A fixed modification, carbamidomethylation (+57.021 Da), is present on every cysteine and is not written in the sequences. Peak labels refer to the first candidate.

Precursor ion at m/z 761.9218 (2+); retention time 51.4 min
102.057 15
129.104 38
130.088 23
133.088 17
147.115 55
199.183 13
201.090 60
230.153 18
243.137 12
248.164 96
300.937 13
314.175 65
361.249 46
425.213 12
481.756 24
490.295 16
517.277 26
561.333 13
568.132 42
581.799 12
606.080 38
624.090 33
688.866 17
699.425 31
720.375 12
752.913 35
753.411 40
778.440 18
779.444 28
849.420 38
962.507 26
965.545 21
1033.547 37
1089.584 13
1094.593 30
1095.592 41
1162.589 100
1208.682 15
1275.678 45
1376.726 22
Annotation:
- 102.057: immonium E
- 129.104: y1-H2O
- 130.088: y1-NH3
- 147.115: y1
- 201.090: int AE
- 230.153: y2-H2O
- 243.137: int IE
- 248.164: y2
- 314.175: int ELA
- 361.249: y3
- 425.213: b7++
- 481.756: b8++
- 490.295: y4
- 517.277: b9++
- 561.333: y5
- 581.799: b10++
- 688.866: b12++
- 720.375: b6
- 752.913: precursor-H2O++
- 753.411: precursor-NH3++
- 849.420: b7
- 962.507: b8
- 1033.547: b9
- 1162.589: b10
- 1275.678: b11
- 1376.726: b12
Putative peptide: RGYTIEELAELTK [99%]
Elemental formula: C67H111N17O23; Mass error: +16.5 ppm; Explained intensity: 72%; Cleavages seen: 7 of 12; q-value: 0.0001; From protein: Carbamoyl phosphate synthase large chain (carB, A0A7Z8G4P0); Residues: 441-453; Measured neutral mass: 1521.829 Da; Residues the ladder does not order: R1-E6

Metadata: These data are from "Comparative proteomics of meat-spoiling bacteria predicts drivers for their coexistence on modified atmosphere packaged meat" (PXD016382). Sample conditions: material: bacterial cells; medium: meat simulation medium; time: exponential growth phase. The proteins were cleaved with trypsin. Note that the data were acquired on Q Exactive HF-X with HCD fragmentation.